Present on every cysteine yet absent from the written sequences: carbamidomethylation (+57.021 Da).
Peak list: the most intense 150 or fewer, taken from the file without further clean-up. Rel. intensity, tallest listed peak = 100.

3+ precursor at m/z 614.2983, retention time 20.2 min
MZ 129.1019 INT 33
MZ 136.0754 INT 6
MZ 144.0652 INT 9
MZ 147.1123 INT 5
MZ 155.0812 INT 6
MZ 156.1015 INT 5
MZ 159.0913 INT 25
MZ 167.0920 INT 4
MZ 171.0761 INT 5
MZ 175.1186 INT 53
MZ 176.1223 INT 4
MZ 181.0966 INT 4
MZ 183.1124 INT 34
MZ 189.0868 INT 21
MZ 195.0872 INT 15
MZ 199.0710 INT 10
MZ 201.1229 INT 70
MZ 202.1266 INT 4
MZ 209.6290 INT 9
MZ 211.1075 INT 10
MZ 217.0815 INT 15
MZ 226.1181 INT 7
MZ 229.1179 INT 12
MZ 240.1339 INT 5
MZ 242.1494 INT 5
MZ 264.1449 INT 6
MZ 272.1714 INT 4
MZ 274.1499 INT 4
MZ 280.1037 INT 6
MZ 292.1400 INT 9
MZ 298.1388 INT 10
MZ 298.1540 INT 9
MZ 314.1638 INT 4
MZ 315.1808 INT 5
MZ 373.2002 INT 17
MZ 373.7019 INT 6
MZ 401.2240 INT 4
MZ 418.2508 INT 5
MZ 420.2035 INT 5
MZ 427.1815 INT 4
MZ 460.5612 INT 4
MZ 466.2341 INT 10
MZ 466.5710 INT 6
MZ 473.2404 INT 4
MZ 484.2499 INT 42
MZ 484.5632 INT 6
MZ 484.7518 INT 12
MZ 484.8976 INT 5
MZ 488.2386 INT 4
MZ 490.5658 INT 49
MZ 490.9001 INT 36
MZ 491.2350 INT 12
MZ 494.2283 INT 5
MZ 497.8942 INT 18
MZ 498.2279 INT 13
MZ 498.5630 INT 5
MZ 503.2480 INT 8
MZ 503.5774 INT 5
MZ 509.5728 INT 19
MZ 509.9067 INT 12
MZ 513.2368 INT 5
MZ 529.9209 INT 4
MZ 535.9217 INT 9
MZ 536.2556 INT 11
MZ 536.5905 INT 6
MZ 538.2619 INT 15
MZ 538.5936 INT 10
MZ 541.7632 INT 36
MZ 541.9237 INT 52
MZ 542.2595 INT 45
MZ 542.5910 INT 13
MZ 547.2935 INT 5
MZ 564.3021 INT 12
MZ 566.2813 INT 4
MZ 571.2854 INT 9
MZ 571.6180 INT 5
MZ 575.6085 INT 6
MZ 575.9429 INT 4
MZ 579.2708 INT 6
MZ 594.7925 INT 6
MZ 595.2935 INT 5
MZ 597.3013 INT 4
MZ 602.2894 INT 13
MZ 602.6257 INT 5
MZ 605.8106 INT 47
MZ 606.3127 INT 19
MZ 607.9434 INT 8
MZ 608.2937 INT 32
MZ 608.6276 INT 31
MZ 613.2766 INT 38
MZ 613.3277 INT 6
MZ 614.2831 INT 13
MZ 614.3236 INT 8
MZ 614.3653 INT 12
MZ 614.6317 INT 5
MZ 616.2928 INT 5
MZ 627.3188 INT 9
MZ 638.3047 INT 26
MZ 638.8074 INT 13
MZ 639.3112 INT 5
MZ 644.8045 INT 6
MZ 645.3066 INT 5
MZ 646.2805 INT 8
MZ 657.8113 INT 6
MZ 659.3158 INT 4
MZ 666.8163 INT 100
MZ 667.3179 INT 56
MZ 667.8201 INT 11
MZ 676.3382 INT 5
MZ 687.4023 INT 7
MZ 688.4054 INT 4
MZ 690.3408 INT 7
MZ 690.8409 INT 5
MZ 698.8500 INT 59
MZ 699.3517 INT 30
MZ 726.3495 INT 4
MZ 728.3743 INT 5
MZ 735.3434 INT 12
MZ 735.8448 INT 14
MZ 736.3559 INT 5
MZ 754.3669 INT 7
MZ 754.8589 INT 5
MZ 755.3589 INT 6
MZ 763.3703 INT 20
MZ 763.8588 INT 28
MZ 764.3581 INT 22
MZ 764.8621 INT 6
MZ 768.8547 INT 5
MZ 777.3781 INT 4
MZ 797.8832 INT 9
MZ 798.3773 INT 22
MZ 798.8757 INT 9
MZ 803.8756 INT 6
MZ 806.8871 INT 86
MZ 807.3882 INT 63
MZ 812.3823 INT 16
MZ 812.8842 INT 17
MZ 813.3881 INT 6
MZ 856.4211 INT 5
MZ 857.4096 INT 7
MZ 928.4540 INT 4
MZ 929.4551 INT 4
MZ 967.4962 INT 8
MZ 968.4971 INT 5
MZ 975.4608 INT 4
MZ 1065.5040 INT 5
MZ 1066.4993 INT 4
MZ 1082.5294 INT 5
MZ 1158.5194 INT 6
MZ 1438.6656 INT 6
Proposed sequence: EVSEWKDKYEESRR [near certain, 99%]
Mods: none; Calculated mass: 1839.8751 Da; Error: -1.1 ppm; Explained intensity: 44%; Source protein: Transforming acidic coiled-coil-containing protein 2 (TACC2, O95359); Measured neutral mass: 1839.873 Da
Fragment ions:
136.0754: Imm-Y
159.0913: Imm-W
175.1186: y1
176.1223: y1 isotope
189.0868: internal SE-CO
199.0710: internal SE-H2O
201.1229: a2
202.1266: a2 isotope
209.6290: y3^2
211.1075: b2-H2O
217.0815: internal SE
229.1179: b2
274.1499: y4^2
298.1388: b3-H2O
315.1808: internal WK
401.2240: y3-NH3
418.2508: y3
420.2035: y6^2
427.1815: b4-H2O
484.2499: y7^2
484.7518: y7^2 isotope
538.2619: y12^3
538.5936: y12^3 isotope
541.7632: y8^2
547.2935: y4
571.2854: y13^3
571.6180: y13^3 isotope
597.3013: y9-NH3^2
605.8106: y9^2
606.3127: y9^2 isotope
608.2937: p-H2O^3
608.6276: p-H2O^3 isotope
676.3382: y5
690.3408: y10-NH3^2
690.8409: y10-NH3^2 isotope
698.8500: y10^2
699.3517: y10^2 isotope
754.3669: y11-H2O^2
754.8589: y11-NH3^2
755.3589: y11-NH3^2 isotope
763.3703: y11^2
797.8832: y12-H2O^2
798.3773: y12-NH3^2
798.8757: y12-NH3^2 isotope
806.8871: y12^2
807.3882: y12^2 isotope
856.4211: y13^2
967.4962: y7
968.4971: y7 isotope
1082.5294: y8

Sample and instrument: Sample source (organism): Homo sapiens. Sample details: clinical group: histologically normal; time: fetal; material: heart; extract: basic reversed-phase peptide fractionation; method: basic reversed-phase fractionation, LTQ Orbitrap Elite; fraction: 04. Protease: trypsin. The method of fragmentation was HCD.